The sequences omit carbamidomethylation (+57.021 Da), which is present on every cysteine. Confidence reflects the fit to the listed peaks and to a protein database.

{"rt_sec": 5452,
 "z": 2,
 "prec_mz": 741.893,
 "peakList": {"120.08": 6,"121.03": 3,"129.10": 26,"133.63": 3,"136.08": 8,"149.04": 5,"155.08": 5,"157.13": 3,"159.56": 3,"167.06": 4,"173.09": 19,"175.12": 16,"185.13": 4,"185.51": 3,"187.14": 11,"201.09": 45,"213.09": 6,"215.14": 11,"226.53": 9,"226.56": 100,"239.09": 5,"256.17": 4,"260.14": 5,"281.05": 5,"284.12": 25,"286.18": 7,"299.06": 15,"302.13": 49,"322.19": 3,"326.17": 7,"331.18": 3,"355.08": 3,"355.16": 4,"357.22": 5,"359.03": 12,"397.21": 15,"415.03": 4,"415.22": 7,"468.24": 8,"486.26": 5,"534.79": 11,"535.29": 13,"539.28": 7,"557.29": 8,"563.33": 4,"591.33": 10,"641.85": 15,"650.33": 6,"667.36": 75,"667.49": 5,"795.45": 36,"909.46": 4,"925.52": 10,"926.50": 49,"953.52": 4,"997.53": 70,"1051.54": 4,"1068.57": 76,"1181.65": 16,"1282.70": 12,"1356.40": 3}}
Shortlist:
- AETLAAMKPTFFR - 99%
Elemental formula: C68H107N17O18S | Explained intensity: 71% | Cleavages seen: 9 of 12 | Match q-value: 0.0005 | Source protein: non-reducing end alpha-L-arabinofuranosidase (FOMPIDRAFT_47951, S8DV44) | Protein positions: 221-233 | Observed mass: 1481.771 Da | Specificity: one end was not made by the enzyme
Peak labels: {"1068.57": "y9", "667.36": "y5", "997.53": "y8", "926.50": "y7", "302.13": "b3", "201.09": "b2", "795.45": "y6", "284.12": "b3-H2O", "173.09": "a2", "175.12": "y1", "1181.65": "y10", "397.21": "b4-H2O", "535.29": "y9^2 M+1", "1282.70": "y11", "534.79": "y9^2", "187.14": "int(TL-CO)", "215.14": "int(TL)", "591.33": "y10^2", "468.24": "b5-H2O", "557.29": "b6", "415.22": "b4", "539.28": "b6-H2O", "286.18": "int(TLA)", "120.08": "Imm-F", "650.33": "y5-NH3", "357.22": "int(TLAA)", "486.26": "b5", "260.14": "int(MK)", "909.46": "y7-NH3", "185.13": "int(LA)", "1051.54": "y9-NH3", "256.17": "int(LAA)", "157.13": "int(LA-CO)", "322.19": "y2", "331.18": "int(AMK)"}

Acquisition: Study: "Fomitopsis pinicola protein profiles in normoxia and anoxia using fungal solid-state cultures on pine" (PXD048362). Organism of origin: Fomitopsis pinicola. Digest: trypsin. Acquisition was done on Orbitrap Exploris 480.